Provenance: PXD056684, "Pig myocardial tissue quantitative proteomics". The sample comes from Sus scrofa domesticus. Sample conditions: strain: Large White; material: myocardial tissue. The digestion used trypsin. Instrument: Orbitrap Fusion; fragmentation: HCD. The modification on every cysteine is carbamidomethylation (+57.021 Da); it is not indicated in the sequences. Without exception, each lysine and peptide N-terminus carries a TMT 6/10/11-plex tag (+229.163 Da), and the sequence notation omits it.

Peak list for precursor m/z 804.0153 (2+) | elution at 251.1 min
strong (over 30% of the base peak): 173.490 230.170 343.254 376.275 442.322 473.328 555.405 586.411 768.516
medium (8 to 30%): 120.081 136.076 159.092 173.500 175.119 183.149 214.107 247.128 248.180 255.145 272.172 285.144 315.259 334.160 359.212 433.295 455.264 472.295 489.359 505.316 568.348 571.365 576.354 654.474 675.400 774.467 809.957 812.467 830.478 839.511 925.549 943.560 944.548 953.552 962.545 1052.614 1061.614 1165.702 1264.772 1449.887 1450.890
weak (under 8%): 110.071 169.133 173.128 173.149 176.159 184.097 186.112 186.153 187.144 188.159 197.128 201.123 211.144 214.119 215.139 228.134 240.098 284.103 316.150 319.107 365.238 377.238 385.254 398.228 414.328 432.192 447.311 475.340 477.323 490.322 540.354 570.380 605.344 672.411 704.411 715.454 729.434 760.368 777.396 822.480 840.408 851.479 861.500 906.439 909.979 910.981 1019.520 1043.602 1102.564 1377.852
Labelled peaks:
m/z 175.119: y1 +R
m/z 272.172: y2 +P
m/z 385.254: y3 +L
m/z 839.511: y7
m/z 953.552: y8 +N
m/z 1052.614: y9 +V
m/z 1165.702: y10 +L
m/z 1264.772: y11 +V
m/z 343.254: b1 +L
m/z 442.322: b2 +V
m/z 555.405: b3 +L
m/z 654.474: b4 +V
m/z 768.516: b5 +N
m/z 255.145: y2-NH3
m/z 822.480: y7-NH3
m/z 315.259: a1
m/z 414.328: a2
m/z 455.264: int(PPFL)
m/z 568.348: int(PPFLL)
m/z 120.081: imm(F)
m/z 230.170: intact tag
Suggested sequence: LVLVNPPFLLPR
How sure: high
Mods: only the fixed ones
Molecular formula: C76[13C]4H132N17[15N]O16
Calculated monoisotopic mass: 1606.0173 Da
Mass error: -0.8 ppm
Cleavages seen: 8 of 11
Observed mass: 1606.016 Da